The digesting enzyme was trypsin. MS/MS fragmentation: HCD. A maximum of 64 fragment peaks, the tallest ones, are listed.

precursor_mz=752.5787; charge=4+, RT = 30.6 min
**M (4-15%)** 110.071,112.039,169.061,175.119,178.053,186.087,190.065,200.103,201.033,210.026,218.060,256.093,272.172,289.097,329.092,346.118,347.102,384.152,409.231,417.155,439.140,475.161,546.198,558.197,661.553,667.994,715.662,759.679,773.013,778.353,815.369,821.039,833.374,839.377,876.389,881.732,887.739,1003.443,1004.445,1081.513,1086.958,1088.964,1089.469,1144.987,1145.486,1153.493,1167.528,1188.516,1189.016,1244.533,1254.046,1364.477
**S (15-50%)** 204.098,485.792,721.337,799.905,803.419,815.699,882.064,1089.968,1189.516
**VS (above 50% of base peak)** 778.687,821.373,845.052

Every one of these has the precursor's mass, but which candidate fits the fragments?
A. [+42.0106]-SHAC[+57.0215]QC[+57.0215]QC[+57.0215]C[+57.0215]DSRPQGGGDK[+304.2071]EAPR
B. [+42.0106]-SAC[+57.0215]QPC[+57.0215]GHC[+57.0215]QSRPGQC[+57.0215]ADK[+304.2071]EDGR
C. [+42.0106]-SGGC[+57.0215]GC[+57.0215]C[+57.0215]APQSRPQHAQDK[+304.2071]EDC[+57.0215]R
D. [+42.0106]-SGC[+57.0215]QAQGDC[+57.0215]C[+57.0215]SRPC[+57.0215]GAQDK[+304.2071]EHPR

The answer is [+42.0106]-SGC[+57.0215]QAQGDC[+57.0215]C[+57.0215]SRPC[+57.0215]GAQDK[+304.2071]EHPR, option D. Totals of matched b and y ions: 2 for A, 1 for B, 1 for C and 16 for D.

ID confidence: 99%
Fragment ions:
imm. H: 110.07
b2-H2O: 169.06
y1: 175.12
internal QG: 186.09
internal GC[+57.0215]-CO: 190.07
internal QA: 200.10
internal GC[+57.0215]: 218.06
y2: 272.17
internal C[+57.0215]Q: 289.10
b3-H2O: 329.09
internal GC[+57.0215]Q: 346.12
b3: 347.10
y3: 409.23
internal GC[+57.0215]QA: 417.16
b4: 475.16
y5^2: 485.79
b5: 546.20
y14^3: 667.99
y15^3: 721.34
y16^3: 759.68
y17^3: 778.69
y11^2: 799.91
y18^3: 821.37
y19^3: 845.05
y20^3: 887.74
y17^2: 1167.53